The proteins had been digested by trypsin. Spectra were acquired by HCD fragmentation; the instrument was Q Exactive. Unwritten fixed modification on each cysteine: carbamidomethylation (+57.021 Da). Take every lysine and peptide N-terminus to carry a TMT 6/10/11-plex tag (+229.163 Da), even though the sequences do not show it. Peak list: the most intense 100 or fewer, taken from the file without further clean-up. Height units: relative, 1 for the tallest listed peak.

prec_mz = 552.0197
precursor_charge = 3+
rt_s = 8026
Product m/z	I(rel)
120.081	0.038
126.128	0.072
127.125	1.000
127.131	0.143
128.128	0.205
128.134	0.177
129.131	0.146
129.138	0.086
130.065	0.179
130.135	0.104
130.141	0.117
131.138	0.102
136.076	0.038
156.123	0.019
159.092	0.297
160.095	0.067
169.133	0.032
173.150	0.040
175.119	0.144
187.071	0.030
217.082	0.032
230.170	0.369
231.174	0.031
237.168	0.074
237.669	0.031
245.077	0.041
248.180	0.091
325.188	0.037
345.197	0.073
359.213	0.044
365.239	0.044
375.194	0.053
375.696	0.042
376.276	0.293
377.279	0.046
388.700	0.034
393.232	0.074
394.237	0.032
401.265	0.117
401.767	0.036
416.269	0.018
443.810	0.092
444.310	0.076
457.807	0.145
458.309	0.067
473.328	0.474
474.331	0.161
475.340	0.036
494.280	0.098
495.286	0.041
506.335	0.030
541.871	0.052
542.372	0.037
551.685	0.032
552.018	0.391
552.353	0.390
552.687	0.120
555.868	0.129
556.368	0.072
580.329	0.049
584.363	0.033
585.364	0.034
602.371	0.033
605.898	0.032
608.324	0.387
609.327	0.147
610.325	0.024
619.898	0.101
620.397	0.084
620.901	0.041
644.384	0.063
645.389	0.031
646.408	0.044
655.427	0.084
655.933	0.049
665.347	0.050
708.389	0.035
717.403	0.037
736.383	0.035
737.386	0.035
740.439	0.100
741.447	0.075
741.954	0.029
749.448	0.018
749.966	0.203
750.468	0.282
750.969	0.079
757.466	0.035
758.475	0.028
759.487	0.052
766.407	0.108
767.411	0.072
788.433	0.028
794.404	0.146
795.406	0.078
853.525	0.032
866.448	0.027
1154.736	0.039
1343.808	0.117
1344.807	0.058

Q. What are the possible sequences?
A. DVKLPVQLQR
How sure: 99%

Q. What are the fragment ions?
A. reporter ion 126.128, reporter ion 127.125, reporter ion 127.131, reporter ion 128.128, reporter ion 128.134, reporter ion 129.131, reporter ion 129.138, reporter ion 130.135, reporter ion 130.141, reporter ion 131.138, y(1)+ 175.119, intact tag 230.170, intact tag 13C 231.174, b(1)+ 345.197, b(3)++ 401.265, b(3)++ 13C 401.767, b(4)++ 457.807, b(4)++ 13C 458.309, b(5)++ 506.335, parent+++ 552.018, parent+++ 13C 552.353, parent+++ 13C2 552.687, b(6)++ 555.868, b(6)++ 13C 556.368, y(8)++ 605.898, b(7)++ 619.898, b(7)++ 13C 620.397, b(7)++ 13C2 620.901, y(9)++ 655.427, y(9)++ 13C 655.933, y(6)+ 740.439, y(6)+ 13C 741.447, y(7)+ 853.525

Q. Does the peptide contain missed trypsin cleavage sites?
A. 1 missed, following K3.